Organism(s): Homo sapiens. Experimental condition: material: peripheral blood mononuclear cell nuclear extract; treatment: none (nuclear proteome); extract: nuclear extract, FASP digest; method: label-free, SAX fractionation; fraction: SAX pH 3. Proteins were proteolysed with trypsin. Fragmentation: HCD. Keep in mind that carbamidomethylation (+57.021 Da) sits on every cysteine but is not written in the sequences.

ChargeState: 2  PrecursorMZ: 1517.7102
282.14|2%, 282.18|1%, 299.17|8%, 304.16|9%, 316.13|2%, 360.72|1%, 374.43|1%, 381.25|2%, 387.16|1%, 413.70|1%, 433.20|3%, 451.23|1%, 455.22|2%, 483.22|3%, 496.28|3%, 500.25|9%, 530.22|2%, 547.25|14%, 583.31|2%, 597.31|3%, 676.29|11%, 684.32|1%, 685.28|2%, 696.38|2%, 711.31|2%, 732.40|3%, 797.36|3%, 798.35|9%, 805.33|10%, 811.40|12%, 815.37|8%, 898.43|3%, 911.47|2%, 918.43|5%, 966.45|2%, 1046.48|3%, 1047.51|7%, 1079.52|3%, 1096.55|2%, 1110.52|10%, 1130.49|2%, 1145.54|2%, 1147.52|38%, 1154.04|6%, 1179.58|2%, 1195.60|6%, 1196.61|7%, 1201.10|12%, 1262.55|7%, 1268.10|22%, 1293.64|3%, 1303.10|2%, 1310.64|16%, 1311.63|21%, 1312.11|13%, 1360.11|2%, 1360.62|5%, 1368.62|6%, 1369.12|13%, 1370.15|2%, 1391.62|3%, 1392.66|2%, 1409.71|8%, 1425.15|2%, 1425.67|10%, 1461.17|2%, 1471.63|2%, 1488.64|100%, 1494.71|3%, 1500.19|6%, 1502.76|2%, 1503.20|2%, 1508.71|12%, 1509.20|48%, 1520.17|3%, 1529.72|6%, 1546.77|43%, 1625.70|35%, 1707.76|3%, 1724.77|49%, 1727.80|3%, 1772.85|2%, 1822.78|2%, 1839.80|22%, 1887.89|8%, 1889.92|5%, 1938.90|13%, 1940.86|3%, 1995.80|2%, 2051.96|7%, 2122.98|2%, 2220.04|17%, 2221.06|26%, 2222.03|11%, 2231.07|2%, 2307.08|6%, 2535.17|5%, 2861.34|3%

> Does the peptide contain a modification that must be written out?
No, none.

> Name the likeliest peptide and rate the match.
NAINSPMSPALVDVHPEDTQLEENEER 0.99

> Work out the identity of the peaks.
- b3-NH3, 282.14
- int. PAL, 282.18
- b3, 299.17
- y2, 304.16
- int. SPM, 316.13
- int. PALV, 381.25
- y3, 433.20
- b5-NH3, 483.22
- int. PALVD, 496.28
- b5, 500.25
- y4-NH3, 530.22
- y4, 547.25
- b6, 597.31
- y5, 676.29
- int. PEDTQL, 684.32
- b7-NH3, 711.31
- b8-H2O, 797.36
- b8-NH3, 798.35
- y6, 805.33
- b8, 815.37
- y7, 918.43
- b10-NH3, 966.45
- y8, 1046.48
- b11-NH3, 1079.52
- b11, 1096.55
- y19²⁺, 1110.52
- y9-NH3, 1130.49
- y20-NH3²⁺, 1145.54
- y9, 1147.52
- y20²⁺, 1154.04
- b12, 1195.60
- b12+i, 1196.61
- y10, 1262.55
- y22²⁺, 1268.10
- y23-NH3²⁺, 1303.10
- b13, 1310.64
- b13+i, 1311.63
- y24-NH3²⁺, 1360.11
- y24-NH3²⁺+i, 1360.62
- y24²⁺, 1368.62
- y24²⁺+i, 1369.12
- y11, 1391.62
- b14-NH3, 1392.66
- b14, 1409.71
- y25²⁺, 1425.15
- y12-NH3, 1471.63
- y12, 1488.64
- prec-H2O²⁺, 1508.71
- prec-NH3²⁺, 1509.20
- b15-NH3, 1529.72
- b15, 1546.77
- y13, 1625.70
- y14-NH3, 1707.76
- y14, 1724.77
- b17, 1772.85
- y15-NH3, 1822.78
- y15, 1839.80
- b18, 1887.89
- y16, 1938.90
- y17, 2051.96
- y18, 2122.98
- y19, 2220.04
- y20, 2307.08
- y22, 2535.17

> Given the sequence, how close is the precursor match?
Against the calculated m/z of 1517.7066, the error is +2.4 ppm.

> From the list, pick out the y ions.
y2, y3, y4, y5, y6, y7, y8, y9, y10, y11, y12, y13, y14, y15, y16, y17, y18, y19, y20, y22, y24 and y25.

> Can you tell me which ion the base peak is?
Identity of m/z 1488.64: y12 - the last 12 residues (PEDTQLEENEER), charge 1+.

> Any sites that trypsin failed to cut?
No missed sites.